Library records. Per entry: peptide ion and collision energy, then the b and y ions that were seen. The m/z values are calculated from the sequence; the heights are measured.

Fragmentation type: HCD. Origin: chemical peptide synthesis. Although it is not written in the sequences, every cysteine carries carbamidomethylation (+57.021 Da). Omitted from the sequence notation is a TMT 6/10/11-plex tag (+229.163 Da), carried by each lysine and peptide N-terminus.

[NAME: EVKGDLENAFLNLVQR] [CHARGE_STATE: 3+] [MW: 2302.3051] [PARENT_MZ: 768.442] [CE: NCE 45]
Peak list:
175.1190, 539 = y1 / 303.1775, 140 = y2 / 359.2128, 579 = b1 / 402.2459, 100 = y3
408.2732, 60 = b3²⁺ / 436.7839, 40 = b4²⁺ / 458.2812, 220 = b2 / 494.2974, 999 = b5²⁺
515.3300, 100 = y4 / 550.8394, 160 = b6²⁺ / 615.3607, 360 = b7²⁺ / 629.3729, 200 = y5
672.3822, 739 = b8²⁺ / 707.9008, 450 = b9²⁺ / 742.4570, 150 = y6 / 781.4349, 140 = b10²⁺
837.9770, 20 = b11²⁺ / 889.5254, 110 = y7 / 894.9985, 20 = b12²⁺ / 923.5228, 10 = y14²⁺
960.5625, 90 = y8 / 973.0571, 10 = y15²⁺ / 987.5875, 80 = b5 / 1074.6055, 160 = y9
1100.6716, 10 = b6 / 1203.6481, 50 = y10 / 1229.7142, 30 = b7 / 1316.7321, 130 = y11
1343.7571, 30 = b8 / 1414.7942, 20 = b9 / 1431.7590, 10 = y12 / 1488.7805, 40 = y13

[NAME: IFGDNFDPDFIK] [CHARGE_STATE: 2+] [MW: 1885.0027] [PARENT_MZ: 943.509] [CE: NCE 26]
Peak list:
343.2543, 200 = b1 / 376.2757, 200 = y1 / 489.3598, 60 = y2 / 490.3227, 90 = b2
547.3442, 30 = b3 / 636.4282, 360 = y3 / 662.3711, 290 = b4 / 751.4551, 10 = y4
772.3851, 30 = y11²⁺ / 776.4140, 50 = b5 / 848.5079, 999 = y5 / 923.4824, 60 = b6
963.5349, 70 = y6 / 1038.5094, 919 = b7 / 1110.6033, 20 = y7 / 1224.6462, 170 = y8
1250.5891, 230 = b9 / 1339.6731, 20 = y9 / 1396.6946, 60 = y10 / 1397.6575, 60 = b10
1510.7416, 70 = b11 / 1543.7631, 120 = y11

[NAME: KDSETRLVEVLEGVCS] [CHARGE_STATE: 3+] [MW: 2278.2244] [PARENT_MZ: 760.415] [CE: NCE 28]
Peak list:
106.0499, 10 = y1 / 266.0805, 769 = y2 / 351.7312, 90 = b2²⁺ / 365.1489, 20 = y3
422.1704, 40 = y4 / 459.7685, 20 = b4²⁺ / 551.2130, 40 = y5 / 588.3429, 20 = b6²⁺
664.2971, 30 = y6 / 694.4191, 60 = b8²⁺ / 702.4550, 10 = b2 / 758.9404, 110 = b9²⁺
808.4746, 180 = b10²⁺ / 865.0167, 240 = b11²⁺ / 929.5380, 350 = b12²⁺ / 958.0486, 779 = b13²⁺
1007.5829, 999 = b14²⁺ / 1087.5981, 10 = b15²⁺